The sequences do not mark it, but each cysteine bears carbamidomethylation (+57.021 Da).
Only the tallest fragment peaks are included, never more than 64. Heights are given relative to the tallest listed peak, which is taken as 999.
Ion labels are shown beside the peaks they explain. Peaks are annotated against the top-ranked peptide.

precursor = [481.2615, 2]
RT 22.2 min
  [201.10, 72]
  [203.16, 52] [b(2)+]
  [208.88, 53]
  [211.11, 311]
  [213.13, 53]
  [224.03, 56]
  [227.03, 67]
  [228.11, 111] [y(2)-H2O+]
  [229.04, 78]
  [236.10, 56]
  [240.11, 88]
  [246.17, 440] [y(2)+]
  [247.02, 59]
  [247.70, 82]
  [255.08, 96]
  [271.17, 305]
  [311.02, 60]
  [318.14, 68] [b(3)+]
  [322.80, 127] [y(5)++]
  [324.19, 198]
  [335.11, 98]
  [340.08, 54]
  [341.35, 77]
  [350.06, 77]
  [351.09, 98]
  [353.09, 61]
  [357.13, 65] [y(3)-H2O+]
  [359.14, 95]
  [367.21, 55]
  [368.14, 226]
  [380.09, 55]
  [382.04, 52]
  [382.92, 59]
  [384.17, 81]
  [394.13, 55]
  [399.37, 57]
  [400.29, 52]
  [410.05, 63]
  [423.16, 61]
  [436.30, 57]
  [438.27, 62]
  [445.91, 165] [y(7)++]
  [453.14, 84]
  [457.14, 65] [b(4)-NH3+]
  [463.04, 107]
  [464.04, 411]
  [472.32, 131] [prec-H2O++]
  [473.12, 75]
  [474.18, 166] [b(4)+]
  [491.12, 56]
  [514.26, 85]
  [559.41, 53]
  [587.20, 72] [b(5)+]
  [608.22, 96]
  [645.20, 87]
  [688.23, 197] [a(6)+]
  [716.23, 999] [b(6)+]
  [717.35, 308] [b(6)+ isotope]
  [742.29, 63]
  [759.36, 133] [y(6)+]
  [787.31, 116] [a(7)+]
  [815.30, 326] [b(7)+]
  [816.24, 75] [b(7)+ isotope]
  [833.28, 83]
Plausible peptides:
1. AMDRIEVK (secure)
PTMs: none; Formula: C40H72N12O13S; Monoisotopic mass: 960.5063 Da; Precursor error: +2.3 ppm; Protein match: UvrABC system protein A (uvrA, O34863); Residues: 2-9; Observed mass: 960.508 Da

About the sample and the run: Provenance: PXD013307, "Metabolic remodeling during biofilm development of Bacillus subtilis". Biological source: Bacillus subtilis subsp. subtilis NCIB 3610 = ATCC 6051 = DSM 10. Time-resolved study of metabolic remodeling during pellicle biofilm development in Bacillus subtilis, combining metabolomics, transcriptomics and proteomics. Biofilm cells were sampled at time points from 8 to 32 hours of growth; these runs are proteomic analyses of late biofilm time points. Conditions of this sample: strain: NCIB 3610; material: pellicle biofilm cells; time: 28 h. Protein cleavage by trypsin. The fragments were produced by HCD. Fragment m/z values are accurate only to about 0.5.